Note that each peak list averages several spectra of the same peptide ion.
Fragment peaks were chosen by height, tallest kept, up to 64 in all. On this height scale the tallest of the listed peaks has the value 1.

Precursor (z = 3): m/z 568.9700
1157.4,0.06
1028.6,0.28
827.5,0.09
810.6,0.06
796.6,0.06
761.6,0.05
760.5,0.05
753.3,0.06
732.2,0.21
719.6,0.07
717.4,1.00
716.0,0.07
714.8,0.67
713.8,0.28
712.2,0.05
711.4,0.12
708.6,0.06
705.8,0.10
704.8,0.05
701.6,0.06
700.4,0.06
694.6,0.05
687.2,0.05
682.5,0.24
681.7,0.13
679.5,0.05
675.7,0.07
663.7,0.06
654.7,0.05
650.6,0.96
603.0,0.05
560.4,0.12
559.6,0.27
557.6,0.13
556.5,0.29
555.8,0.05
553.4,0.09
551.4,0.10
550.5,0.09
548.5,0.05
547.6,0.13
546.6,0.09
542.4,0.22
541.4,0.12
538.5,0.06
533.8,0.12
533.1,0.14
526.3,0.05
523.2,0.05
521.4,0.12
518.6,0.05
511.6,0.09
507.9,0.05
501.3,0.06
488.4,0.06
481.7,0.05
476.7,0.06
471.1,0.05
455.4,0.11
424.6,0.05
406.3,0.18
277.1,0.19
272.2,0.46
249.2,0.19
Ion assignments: 272.2 y2 +PR; 501.3 y4 +ND; 650.6 y11++; 714.8 y12++ +E; 796.6 y13++ +Y; 277.1 b2 +LY; 406.3 b3 +E; 753.3 b6 +PSY; 546.6 b9++ +KPL; 603.0 b10++ +I; 717.4 b12++ +ND; 249.2 a2
Ranked matches:
1. LYEPSYKPLINDPR - almost certain
Modified residues: none
Monoisotopic mass: 1703.8883 Da
Intensity explained: 43%
Protein: Protein kinase C-like 1 (pck1, P36582)
Position in protein: 935-948
Stretches of unproven order: P4-Y6, K7-L9, N11-D12, P13-R14

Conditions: Sample: Schizosaccharomyces pombe. Ions fragmented via CID. The fragment scans are low resolution (about ±0.5 m/z).